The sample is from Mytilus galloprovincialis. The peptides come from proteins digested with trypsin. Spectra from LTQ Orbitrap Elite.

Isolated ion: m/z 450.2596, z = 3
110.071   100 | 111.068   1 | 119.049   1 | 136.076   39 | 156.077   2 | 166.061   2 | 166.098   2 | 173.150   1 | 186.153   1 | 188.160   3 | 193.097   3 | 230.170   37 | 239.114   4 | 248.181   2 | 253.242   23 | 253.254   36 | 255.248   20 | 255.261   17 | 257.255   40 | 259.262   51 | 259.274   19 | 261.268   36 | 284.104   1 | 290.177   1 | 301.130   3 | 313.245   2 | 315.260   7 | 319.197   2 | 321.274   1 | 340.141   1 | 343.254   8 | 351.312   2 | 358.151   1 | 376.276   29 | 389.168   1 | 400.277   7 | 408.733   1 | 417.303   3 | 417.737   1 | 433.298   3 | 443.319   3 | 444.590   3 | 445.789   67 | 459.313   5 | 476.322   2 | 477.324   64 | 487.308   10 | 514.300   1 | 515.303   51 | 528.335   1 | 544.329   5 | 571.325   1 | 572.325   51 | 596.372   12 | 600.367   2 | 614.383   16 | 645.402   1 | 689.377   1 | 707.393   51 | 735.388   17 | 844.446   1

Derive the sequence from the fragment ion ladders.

In neutral form, the 3+ precursor at m/z 450.2596 has a mass of 1347.757 Da.

y fragments, read from the C-terminus, starting with one water and one proton (19.018):
y1 376.276: +357.258 = K(+229.16)
y2 477.324: +101.048 = T
y3 614.383: +137.059 = H
From the end of the y ladder to the whole peptide (MH+): 734.38 = a gap of unknown composition

With a proton (1.007) as the starting point, the b ladder from the N-terminus reads:
b1 343.254: +342.247 = L/I with the terminal +229.16
b2 400.277: +57.023 = G
b3 515.303: +115.026 = D
b4 572.325: +57.022 = G
b5 735.388: +163.063 = Y
Difference between MH+ less water and the last b ion: 595.37 = a gap of unknown composition

The matched sequence, (tmt)-LGDGYHTK(tmt), has a theoretical mass of 1347.755 Da. Caveat: nothing in these steps tells L from I.

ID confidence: 99%
Assigned peaks:
  110.071 H immonium
  136.076 Y immonium
  230.170 tag ion
  239.114 int. HT
  301.130 int. YH
  315.260 a(1)
  343.254 b(1)
  358.151 int. GYH
  376.276 y(1)
  400.277 b(2)
  408.733 y(5)-H2O++
  417.737 y(5)++
  459.313 y(2)-H2O
  477.324 y(2)
  487.308 a(3)
  515.303 b(3)
  544.329 a(4)
  572.325 b(4)
  596.372 y(3)-H2O
  614.383 y(3)
  707.393 a(5)
  735.388 b(5)